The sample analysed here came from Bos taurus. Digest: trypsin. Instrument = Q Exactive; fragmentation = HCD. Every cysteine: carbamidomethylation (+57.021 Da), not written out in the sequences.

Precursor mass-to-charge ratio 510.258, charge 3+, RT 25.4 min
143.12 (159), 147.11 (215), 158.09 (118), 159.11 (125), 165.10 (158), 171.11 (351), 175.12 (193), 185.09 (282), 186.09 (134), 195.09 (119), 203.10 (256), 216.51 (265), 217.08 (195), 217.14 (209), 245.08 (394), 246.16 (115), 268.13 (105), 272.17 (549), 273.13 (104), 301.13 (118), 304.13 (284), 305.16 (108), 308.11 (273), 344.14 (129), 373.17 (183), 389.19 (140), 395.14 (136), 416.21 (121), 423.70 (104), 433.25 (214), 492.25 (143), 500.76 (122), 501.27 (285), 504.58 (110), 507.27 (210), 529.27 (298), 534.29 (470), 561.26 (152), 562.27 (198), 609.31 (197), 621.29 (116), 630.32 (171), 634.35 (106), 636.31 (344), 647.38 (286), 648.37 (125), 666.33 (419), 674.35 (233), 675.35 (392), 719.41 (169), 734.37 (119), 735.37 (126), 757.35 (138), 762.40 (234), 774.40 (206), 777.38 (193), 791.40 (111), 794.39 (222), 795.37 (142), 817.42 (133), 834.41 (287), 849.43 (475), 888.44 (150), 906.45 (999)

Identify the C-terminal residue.
Arginine, symbol R.

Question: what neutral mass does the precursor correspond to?
The neutral mass is 1527.752 Da, from (m/z − 1.00728) × 3.

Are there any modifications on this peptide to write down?
Negative.

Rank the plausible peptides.
HGVNVEVQGPHEAR
How sure: 0.99

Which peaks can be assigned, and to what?
158.09 = y1-NH3; 175.12 = y1; 195.09 = b2; 246.16 = y2; 305.16 = y5^2+; 389.19 = y7-NH3^2+; 423.70 = b8-NH3^2+; 504.58 = precursor-NH3^3+; 507.27 = b5; 609.31 = y5; 636.31 = b6; 666.33 = y6; 735.37 = b7; 777.38 = y7-NH3; 794.39 = y7

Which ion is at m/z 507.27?
m/z 507.27 is b5: the first 5 residues (HGVNV), charge 1+.

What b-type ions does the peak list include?
b2, b5, b6 and b7.